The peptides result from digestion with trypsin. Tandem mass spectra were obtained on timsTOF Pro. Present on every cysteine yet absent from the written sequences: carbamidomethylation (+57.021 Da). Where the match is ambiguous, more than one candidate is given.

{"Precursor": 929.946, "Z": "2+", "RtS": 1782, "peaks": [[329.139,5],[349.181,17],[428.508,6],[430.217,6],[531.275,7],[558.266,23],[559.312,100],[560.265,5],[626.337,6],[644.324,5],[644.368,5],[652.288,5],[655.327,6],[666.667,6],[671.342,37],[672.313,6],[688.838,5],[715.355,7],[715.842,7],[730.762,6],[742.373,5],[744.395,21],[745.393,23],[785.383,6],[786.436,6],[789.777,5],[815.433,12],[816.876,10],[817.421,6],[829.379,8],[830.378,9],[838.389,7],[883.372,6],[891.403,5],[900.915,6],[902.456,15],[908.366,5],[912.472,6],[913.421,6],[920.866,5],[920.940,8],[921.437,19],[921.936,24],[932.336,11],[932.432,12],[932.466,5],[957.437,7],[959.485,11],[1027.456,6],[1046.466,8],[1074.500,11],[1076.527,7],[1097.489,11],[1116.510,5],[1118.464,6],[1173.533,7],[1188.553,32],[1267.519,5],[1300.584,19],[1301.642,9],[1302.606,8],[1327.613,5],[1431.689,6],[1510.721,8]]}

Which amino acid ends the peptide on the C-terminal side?
Arginine, i.e. R.

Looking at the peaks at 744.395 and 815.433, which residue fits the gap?
The residue mass of alanine (A) is 71.037, which matches the gap of 71.038.

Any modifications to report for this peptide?
The answer is yes: deamidation on N8.

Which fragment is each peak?
y3 (349.181), y5 (559.312), y7 (744.395), y8 (815.433), y9 (902.456), y10 (959.485), y11 (1074.500), y12 (1188.553), y13 (1301.642), y14^2+ (715.355), b5 (558.266), b6 (671.342), b7 (785.383), b9 (957.437), b13 (1300.584), b15 (1510.721), y16-17^2+ (829.379), b10-17 (1027.456), b11-18 (1097.489), precursor-18^2+ (920.940), precursor-17^2+ (921.437), precursor-17^2+ M+1 (921.936)

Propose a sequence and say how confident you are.
AINMQLNN[Deamidated]GSAGQPISSR
Probability: 98%

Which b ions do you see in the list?
b5, b6, b7, b9, b13 and b15.

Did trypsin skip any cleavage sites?
The peptide contains none.

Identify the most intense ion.
The signal at m/z 559.312 is annotated y5: the last 5 residues (PISSR), charge 1+.

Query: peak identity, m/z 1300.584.
m/z 1300.584 = b13; the first 13 residues (AINMQLNNGSAGQ), charge 1+.